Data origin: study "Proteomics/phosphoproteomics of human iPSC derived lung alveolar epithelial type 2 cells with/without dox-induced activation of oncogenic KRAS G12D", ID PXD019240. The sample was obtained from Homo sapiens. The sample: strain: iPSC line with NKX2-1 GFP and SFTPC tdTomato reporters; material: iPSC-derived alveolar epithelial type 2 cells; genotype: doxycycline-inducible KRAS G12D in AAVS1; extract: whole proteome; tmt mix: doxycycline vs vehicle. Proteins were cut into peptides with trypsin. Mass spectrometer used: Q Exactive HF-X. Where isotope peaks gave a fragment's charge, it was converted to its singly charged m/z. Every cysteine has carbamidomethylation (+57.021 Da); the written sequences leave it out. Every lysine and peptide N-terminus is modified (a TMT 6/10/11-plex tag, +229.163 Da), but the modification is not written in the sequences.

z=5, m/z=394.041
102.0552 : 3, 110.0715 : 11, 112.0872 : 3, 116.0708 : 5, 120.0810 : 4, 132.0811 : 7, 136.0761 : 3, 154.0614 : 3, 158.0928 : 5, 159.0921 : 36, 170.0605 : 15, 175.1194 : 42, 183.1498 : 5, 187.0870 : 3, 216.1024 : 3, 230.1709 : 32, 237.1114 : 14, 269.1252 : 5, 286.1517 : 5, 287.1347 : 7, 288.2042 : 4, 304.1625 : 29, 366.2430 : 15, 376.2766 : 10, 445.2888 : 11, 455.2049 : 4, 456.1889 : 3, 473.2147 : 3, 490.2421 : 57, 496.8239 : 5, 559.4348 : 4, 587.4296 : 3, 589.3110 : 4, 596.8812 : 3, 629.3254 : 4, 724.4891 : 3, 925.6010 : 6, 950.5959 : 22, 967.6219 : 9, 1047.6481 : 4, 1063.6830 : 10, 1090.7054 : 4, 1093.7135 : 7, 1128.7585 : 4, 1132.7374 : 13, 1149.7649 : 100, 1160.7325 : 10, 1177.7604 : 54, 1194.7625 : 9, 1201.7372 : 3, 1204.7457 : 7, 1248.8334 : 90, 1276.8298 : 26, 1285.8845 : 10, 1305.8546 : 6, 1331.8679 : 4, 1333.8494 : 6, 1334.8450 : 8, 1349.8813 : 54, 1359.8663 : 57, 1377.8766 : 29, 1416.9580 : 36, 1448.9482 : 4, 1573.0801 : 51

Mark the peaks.
imm. E at 102.0552, imm. H at 110.0715, imm. R-NH3 at 112.0872, y1-NH3+ at 158.0928, imm. W at 159.0921, y1+ at 175.1194, intact tag at 230.1709, y3-NH3++ at 237.1114, y2-H2O+ at 286.1517, y2-NH3+ at 287.1347, y2+ at 304.1625, y3-NH3+ at 473.2147, y3+ at 490.2421, a1+ at 559.4348, b1+ at 587.4296, y4+ at 589.3110, b2+ at 724.4891, b4-NH3+ at 950.5959, b4+ at 967.6219, b5-NH3+ at 1047.6481, a6+ at 1149.7649, b6-NH3+ at 1160.7325, b6+ at 1177.7604, a7+ at 1248.8334, b7+ at 1276.8298, a8+ at 1349.8813, b8-H2O+ at 1359.8663, b8+ at 1377.8766

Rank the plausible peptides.
KHSRPIVTVWER
Assignment confidence: 99%

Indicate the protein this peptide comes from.
Regulation of nuclear pre-mRNA domain-containing protein 1A (RPRD1A, Q96P16), residues 35 to 46.

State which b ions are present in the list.
b1, b2, b4, b6, b7 and b8.